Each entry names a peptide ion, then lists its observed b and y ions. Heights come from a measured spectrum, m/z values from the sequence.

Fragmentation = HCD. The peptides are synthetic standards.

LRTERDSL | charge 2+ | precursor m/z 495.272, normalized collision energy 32
132.102	3	y1
219.134	3	y2
270.192	1	b2
328.696	3	b5++
371.240	1	b3
386.209	23	b6++
429.725	5	b7++
438.730	100	y7++
490.262	3	y4
500.283	5	b4
720.352	7	y6

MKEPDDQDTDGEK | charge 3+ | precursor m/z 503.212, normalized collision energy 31
147.113	22	y1
260.143	20	b2
275.129	5	y5++
276.155	5	y2
301.136	6	b5++
333.177	51	y3
358.650	15	b6++
389.185	34	b3
396.672	3	y7++
422.679	4	b7++
448.204	39	y4
480.192	6	b8++
530.716	1	b9++
549.251	66	y5
560.225	17	y10++
601.265	15	b5
664.278	100	y6
688.794	33	y12++
716.292	17	b6
792.337	12	y7
844.351	3	b7
907.364	9	y8
959.378	3	b8
1022.391	4	y9
1119.444	13	y10
1232.474	1	b11
1248.486	2	y11

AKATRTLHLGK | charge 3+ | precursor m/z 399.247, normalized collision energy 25
147.113	4	y1
200.139	5	b2
204.134	8	y2
317.218	6	y3
440.262	10	b8++
454.277	2	y4
463.283	7	y8++
496.804	3	b9++
498.801	100	y9++
525.314	6	b10++
562.849	16	y10++

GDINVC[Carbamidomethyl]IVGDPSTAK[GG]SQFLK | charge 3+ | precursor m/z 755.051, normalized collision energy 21
147.113	3	y1
173.056	1	b2
260.197	2	y2
286.140	5	b3
400.183	9	b4
499.251	22	b5
610.835	31	y10++
622.356	3	y5
659.282	4	b6
668.349	4	y11++
696.859	28	y12++
746.394	34	y13++
772.366	6	b7
802.936	18	y14++
864.494	3	y6
871.434	7	b8
882.951	100	y15++
928.456	2	b9
932.485	28	y16++
935.531	2	y7
989.507	26	y17++
1036.579	2	y8
1043.483	3	b10
1046.049	3	y18++
1220.663	8	y10
1392.712	2	y12
1491.780	1	y13